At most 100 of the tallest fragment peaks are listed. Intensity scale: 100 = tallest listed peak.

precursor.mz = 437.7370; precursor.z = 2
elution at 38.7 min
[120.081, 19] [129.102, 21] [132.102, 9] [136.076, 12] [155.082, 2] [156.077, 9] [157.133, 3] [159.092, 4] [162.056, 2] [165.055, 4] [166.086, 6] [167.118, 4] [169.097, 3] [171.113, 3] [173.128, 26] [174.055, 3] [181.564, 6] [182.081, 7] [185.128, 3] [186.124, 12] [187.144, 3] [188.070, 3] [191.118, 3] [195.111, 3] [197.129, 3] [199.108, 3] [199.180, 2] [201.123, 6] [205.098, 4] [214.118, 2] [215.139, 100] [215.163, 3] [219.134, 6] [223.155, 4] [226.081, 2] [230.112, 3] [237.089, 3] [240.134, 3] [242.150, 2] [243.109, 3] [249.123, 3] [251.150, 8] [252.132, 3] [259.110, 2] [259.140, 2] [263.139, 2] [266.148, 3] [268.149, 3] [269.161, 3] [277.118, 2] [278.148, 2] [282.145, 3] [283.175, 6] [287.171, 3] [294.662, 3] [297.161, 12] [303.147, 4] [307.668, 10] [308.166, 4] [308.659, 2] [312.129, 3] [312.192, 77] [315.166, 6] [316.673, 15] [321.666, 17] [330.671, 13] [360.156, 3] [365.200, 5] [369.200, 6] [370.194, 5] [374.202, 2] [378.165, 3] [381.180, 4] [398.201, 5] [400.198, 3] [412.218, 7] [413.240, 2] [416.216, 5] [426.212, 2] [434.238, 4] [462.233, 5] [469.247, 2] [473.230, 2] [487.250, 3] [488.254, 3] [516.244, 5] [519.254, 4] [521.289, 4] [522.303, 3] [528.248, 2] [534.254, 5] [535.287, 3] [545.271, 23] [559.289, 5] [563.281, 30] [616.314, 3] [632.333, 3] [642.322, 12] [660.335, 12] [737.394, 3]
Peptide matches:
1. GKEFTPPV 0.98
Formula: C41H63N9O12 | Calculated mass: 873.4596 Da | Explained intensity: 52% | Cleavages seen: 5 of 7 | Protein: Hemoglobin subunit beta (HBB, P68871) | Location: 120-127 | Protein's organism: Homo sapiens | Precursor neutral mass: 873.459 Da
What each peak is: 120.081 is imm F, 167.118 is internal PP-28, 169.097 is b2-17, 171.113 is internal TP-28, 186.124 is b2, 195.111 is internal PP, 197.129 is y2-18, 199.108 is internal TP, 215.139 is y2, 249.123 is internal FT, 277.118 is internal EF, 282.145 is b5^2, 287.171 is a3, 312.192 is y3, 315.166 is b3, 321.666 is b6-18^2, 330.671 is b6^2, 360.156 is internal EFT-18, 370.194 is b7-18^2, 378.165 is internal EFT, 413.240 is y4, 434.238 is a4, 462.233 is b4, 535.287 is a5, 545.271 is b5-18, 563.281 is b5, 642.322 is b6-18, 660.335 is b6

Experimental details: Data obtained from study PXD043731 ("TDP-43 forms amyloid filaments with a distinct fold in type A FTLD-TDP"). The biological material was derived from Homo sapiens. Peptides were generated by digestion with chymotrypsin. Spectra were recorded on Orbitrap Eclipse using HCD fragmentation.